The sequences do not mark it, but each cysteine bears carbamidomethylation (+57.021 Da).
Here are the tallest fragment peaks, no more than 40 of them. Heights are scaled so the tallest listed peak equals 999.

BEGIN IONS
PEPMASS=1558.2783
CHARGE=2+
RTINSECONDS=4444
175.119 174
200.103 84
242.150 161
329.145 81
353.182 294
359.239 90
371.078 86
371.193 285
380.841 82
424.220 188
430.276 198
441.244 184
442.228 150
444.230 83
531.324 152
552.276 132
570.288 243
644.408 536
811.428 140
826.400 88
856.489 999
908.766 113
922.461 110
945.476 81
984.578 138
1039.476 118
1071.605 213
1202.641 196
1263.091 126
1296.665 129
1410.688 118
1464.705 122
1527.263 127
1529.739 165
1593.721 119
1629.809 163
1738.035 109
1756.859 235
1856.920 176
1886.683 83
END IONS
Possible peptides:
1) ELQAQLQEQQVQVEM[Oxidation]DMSKPDLTAALR: 95%
PTMs: oxidation on M15 | Matched intensity: 68% | Backbone bonds with an ion: 14 of 26 | Protein match: Desmin (DES, P17661) | Observed mass: 3114.542 Da | Order not shown by the fragments: E1-Q3, L6-Q7, E8-E14, M15-D16, P20-D21, A25-L26
Fragment assignments: 175.119 y1, 359.239 y3, 430.276 y4, 531.324 y5, 644.408 y6, 856.489 y8, 984.578 y9, 1071.605 y10, 1202.641 y11, 1464.705 y13, 371.193 b3, 442.228 b4, 570.288 b5, 811.428 b7, 353.182 b3-H2O, 424.220 b4-H2O, 552.276 b5-H2O, 922.461 b8-H2O, 200.103 QA internal, 242.150 LQ internal, 441.244 LQAQ internal

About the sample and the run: Taxon: Homo sapiens. Recorded for this sample: clinical group: histologically normal; time: adult; material: urinary bladder; extract: basic reversed-phase peptide fractionation; method: basic reversed-phase fractionation, LTQ Orbitrap Elite; fraction: 12. The protein sample was treated with trypsin for digestion. Fragmentation technique: HCD.